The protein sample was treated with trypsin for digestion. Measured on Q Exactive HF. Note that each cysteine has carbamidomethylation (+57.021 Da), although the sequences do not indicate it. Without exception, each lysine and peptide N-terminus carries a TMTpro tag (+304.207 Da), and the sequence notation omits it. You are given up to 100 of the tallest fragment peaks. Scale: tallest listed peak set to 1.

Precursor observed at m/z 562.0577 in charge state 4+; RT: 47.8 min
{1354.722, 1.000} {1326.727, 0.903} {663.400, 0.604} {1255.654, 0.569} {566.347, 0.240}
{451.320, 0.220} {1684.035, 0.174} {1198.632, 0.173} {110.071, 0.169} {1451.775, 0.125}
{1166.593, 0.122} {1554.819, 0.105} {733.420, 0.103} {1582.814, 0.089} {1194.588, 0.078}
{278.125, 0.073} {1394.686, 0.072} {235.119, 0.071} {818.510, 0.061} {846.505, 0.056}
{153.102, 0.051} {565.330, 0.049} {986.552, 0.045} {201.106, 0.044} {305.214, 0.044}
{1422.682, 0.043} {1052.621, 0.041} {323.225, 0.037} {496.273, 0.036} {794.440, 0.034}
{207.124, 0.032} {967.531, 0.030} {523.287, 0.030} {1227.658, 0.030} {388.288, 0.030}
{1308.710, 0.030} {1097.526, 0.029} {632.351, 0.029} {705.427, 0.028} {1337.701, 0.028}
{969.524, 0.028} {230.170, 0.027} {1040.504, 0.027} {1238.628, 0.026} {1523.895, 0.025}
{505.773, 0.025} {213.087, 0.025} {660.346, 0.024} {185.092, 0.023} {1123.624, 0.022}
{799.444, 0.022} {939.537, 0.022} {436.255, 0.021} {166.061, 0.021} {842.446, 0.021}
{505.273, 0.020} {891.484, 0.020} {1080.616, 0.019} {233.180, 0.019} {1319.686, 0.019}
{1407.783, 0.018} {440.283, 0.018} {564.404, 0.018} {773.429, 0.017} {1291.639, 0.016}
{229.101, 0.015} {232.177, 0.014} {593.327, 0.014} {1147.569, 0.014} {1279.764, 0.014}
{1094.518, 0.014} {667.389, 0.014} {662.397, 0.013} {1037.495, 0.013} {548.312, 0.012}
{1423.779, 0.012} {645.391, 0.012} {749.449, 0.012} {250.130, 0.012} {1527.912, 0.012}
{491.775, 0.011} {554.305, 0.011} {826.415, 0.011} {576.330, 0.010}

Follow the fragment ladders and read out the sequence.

The 4+ precursor ion, m/z 562.0577, has neutral mass 2244.202 Da.

Beginning at water plus a proton (19.018), read the y ions from the C-terminus:
y1 451.320: +432.302 = K(+304.21)
y2 566.347: +115.027 = D
y3 663.400: +97.053 = P
y4 794.440: +131.040 = M
Final y -> MH+: 1450.77 = an unread stretch

b series read N-terminus first; origin at a proton (1.007):
b1 436.255: +435.248 = M with the terminal +304.21
b2 523.287: +87.032 = S
b3 660.346: +137.059 = H
b4 773.429: +113.083 = L/I
b6 986.552: +213.123 = maybe G + R, or N + V; order not shown
b8 1198.632: +212.080 = maybe D + P; order not shown
b9 1255.654: +57.022 = G
b10 1354.722: +99.068 = V
b11 1451.775: +97.053 = P
b12 1582.814: +131.039 = M
What remains between the final b ion and the whole peptide (MH+, less water)? 644.38 = an unread stretch

So far the sequence reads MSHL<213.123><212.080>GVPMPDK, with masses in place of the unread parts. Mass does not tell L from I, so L stands for either.

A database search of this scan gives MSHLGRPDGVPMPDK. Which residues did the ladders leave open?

GR accounts for the 213.123 gap (calc. 213.123).
PD accounts for the 212.080 gap (calc. 212.080).
Peptide mass: 2244.200 Da (calculated).

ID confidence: near certain, 99%
Fragment ions: {"y1": 451.320, "y2": 566.347, "y3": 663.400, "y4": 794.440, "b1": 436.255, "b2": 523.287, "b3": 660.346, "b4": 773.429, "b6": 986.552, "b8": 1198.632, "b9": 1255.654, "b10": 1354.722, "b11": 1451.775, "b12": 1582.814, "y3-H2O": 645.391, "b2-H2O": 505.273, "b6-NH3": 969.524, "b9-NH3": 1238.628, "b10-NH3": 1337.701, "a3": 632.351, "a9": 1227.658, "a10": 1326.727, "a11": 1423.779, "a12": 1554.819, "internal-PD-CO": 185.092, "internal-PM-CO": 201.106, "internal-PD": 213.087, "internal-PM": 229.101, "Imm-H": 110.071, "tag ion": 305.214}